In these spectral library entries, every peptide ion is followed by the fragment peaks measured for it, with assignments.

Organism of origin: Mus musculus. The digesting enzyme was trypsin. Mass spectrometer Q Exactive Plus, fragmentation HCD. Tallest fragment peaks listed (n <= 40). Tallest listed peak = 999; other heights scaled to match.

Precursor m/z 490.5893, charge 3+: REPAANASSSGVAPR
104.054 128
127.087 999
129.103 733
130.086 112
147.113 196
157.061 113
175.090 785
175.119 407 y(1)
186.088 139 int. AN
203.085 258
234.145 272
255.145 154 y(2)-NH3
263.143 117 b(5)++
272.172 139 y(2)
288.203 310
320.165 184 b(6)++
333.177 126
343.209 350 y(3)
355.683 271 b(7)++
379.688 121
442.277 228 y(4)
454.245 433 b(4)
476.227 123
499.300 634 y(5)
517.309 205
525.281 421 b(5)
533.293 166
586.332 570 y(6)
615.397 111
639.323 741 b(6)
646.353 212
648.321 388 b(14)++
673.364 508 y(7)
682.361 137 a(7)
710.359 236 b(7)
724.377 174
759.356 341
760.386 467
776.379 485
852.421 180
P(correct): 0.99

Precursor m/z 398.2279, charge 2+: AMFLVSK
56.050 51
70.066 138
72.082 220 imm V
73.499 115
74.061 51
84.045 41
84.082 152 imm K-NH3
86.097 536 imm L/I
101.072 31
104.054 78 imm M
110.072 40
120.081 999 imm F
127.087 675
129.103 209 y(1)-H2O
130.087 106 y(1)-NH3
136.076 44
147.113 203 y(1)
175.090 442 a(2)
175.119 59
185.166 37 int. LV-CO
191.118 79
199.181 43
203.086 116 b(2)
213.160 30 int. LV
216.134 51 y(2)-H2O
218.151 41
233.165 96 int. FL-CO
234.145 248 y(2)
246.182 37
261.160 167 int. FL
333.215 165 y(3)
347.230 33
360.229 35 int. FLV
365.220 42
446.299 100 y(4)
533.311 44
579.317 63
593.367 304 y(5)
647.353 30
650.352 54
P(correct): 0.99

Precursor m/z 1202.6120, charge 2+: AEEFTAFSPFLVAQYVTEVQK
173.092 167 a(2)
201.087 421 b(2)
231.114 144 int. FT-H2O
245.129 86 int. PF
249.124 123 int. FT
259.092 101 int. EE
302.151 118 int. FTA-H2O
320.159 108 int. FTA
330.130 345 b(3)
342.145 123
360.156 92
374.240 187 y(3)
406.164 85 int. EEF
413.177 89
431.192 149
449.203 104 int. EFTA
484.206 134
502.229 97
560.234 102 b(5)-H2O
578.253 113 b(5)
604.332 204 y(5)
631.274 182 b(6)-H2O
649.285 204 b(6)
703.397 104 y(6)
718.300 92
796.348 106 b(7)
865.372 88 b(8)-H2O
866.460 138 y(7)
994.511 104 y(8)
1065.561 279 y(9)
1164.617 190 y(10)
1521.835 712 y(13)
1522.838 999 y(13) isotope
1608.863 429 y(14)
1609.868 613 y(14) isotope
1755.939 237 y(15)
1756.929 424 y(15) isotope
1827.965 171
1828.992 91
1929.045 112
P(correct): 0.99

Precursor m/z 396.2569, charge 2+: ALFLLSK
56.051 41
67.487 17
70.066 42
72.082 34
73.539 79
84.081 63 imm K-NH3
86.097 999 imm L/I
97.432 24
104.053 49
120.081 247 imm F
129.103 133 y(1)-H2O
130.087 38 y(1)-NH3
147.113 117 y(1)
157.134 963 a(2)
175.119 51
185.129 237 b(2)
199.181 85 int. LL-CO
201.124 36 int. LS
216.135 53 y(2)-H2O
227.176 29 int. LL
233.165 130 int. LF-CO
234.145 289 y(2)
243.134 19
261.160 195 int. LF
294.183 18
314.171 16
316.150 16
329.222 16 y(3)-H2O
332.197 25 b(3)
347.229 231 y(3)
374.244 63 int. LFL
385.256 56
451.266 18
460.314 142 y(4)
461.268 16
498.339 27
564.352 81
607.383 376 y(5)
609.323 41
720.465 25 y(6)
P(correct): 0.99

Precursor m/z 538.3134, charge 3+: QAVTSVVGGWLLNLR
120.081 621
129.102 179
130.065 130
132.081 131
136.076 233
147.113 149
157.134 101
159.079 108
159.092 933 imm W
175.119 301 y(1)
185.165 132
187.087 110
199.180 124
201.124 288 int. VT
228.135 107 int. LN
244.109 105 int. GW
244.168 104
270.145 135
271.177 96 a(3)
280.167 108
299.061 110
299.172 133 b(3)
300.062 129
301.061 110
399.239 123 y(6)-NH3++
400.217 99 b(4)
402.245 415 y(3)
469.251 130
487.253 103 b(5)
515.331 999 y(4)
550.303 101
568.310 237 b(6)-H2O
586.321 162 b(6)
628.417 705 y(5)
633.360 111
634.366 124
814.494 159 y(6)
818.448 104
871.521 183 y(7)
928.538 618 y(8)
P(correct): 0.99

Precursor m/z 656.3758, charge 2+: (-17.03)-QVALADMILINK
97.436 195
120.081 145
129.103 258 y(1)-H2O
136.076 106
147.113 203 y(1)
157.134 369 int. AL-CO
173.129 658
183.113 170 a(2)
185.129 360 int. AL
201.124 237
226.119 125
227.175 92 int. IL
244.129 138 y(2)-NH3
254.151 97 a(3)
261.156 927 y(2)
282.146 310 b(3)
300.155 200 int. LAD
318.113 140 int. ADM
341.220 77 int. LIN
360.160 103 int. DMI
367.235 584 a(4)
374.241 417 y(3)
395.230 726 b(4)
431.196 290 int. LADM
466.268 200 b(5)
473.246 204 int. DMIL
487.325 527 y(4)
494.300 96
516.281 98
544.279 224
581.293 526 b(6)
600.407 175 y(5)
712.329 200 b(7)
731.447 228 y(6)
807.455 92
846.475 699 y(7)
917.513 999 y(8)
938.498 96 b(9)
1030.590 110 y(9)
1110.565 131
P(correct): 0.99